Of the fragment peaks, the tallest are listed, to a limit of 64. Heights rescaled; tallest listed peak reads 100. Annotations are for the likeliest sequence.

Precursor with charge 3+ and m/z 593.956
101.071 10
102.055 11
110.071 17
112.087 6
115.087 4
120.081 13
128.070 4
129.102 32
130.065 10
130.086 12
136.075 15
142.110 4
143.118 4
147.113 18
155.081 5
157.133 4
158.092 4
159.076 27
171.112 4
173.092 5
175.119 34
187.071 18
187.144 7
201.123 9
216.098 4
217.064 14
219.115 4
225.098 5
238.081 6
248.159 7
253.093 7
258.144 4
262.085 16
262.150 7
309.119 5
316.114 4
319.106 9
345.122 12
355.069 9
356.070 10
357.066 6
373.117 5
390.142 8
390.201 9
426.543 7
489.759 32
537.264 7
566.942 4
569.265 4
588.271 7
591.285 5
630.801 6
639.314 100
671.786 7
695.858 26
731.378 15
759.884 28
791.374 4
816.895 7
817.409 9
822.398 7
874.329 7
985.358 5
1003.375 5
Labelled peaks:
- 175.12: y1 +R
- 489.76: y8^2
- 639.31: y11^2 +PSD
- 695.86: y12^2 +L
- 731.38: y13^2 +A
- 759.88: y14^2 +G
- 262.09: b2 +M[+15.9949]N
- 319.11: b3 +G
- 390.14: b4 +A
- 158.09: y1-17
- 791.37: y6-17
- 630.80: y11-17^2
- 373.12: b4-17
- 588.27: p-17^3
- 143.12: internal-AV-28
- 159.08: internal-DA-28
- 171.11: internal-AV
- 187.07: internal-DA
- 101.07: imm Q
- 102.06: imm E
- 112.09: imm R-17
- 136.08: imm Y
Plausible peptides: {"M[+15.9949]NGALPSDAVGYRQER": "strong"}
Modified residues: oxidation on M1
Cleavages seen: 6 of 15
Protein: Sodium-coupled neutral amino acid transporter 5 (SLC38A5, Q8WUX1)
Location: 8-23
Species: Homo sapiens
Neutral mass: 1778.846 Da
Stretches of unproven order: M1-N2, P6-D8, A9-E15

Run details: The sample was taken from Homo sapiens. Conditions of this sample: strain: primary erythroid progenitor (CFU-E) cells; material: whole cell lysate; clinical group: healthy donor; treatment: unstimulated, growth factor deprived; method: label-free LC-MS/MS, Q Exactive. Digested with trypsin. The spectra were recorded with HCD fragmentation.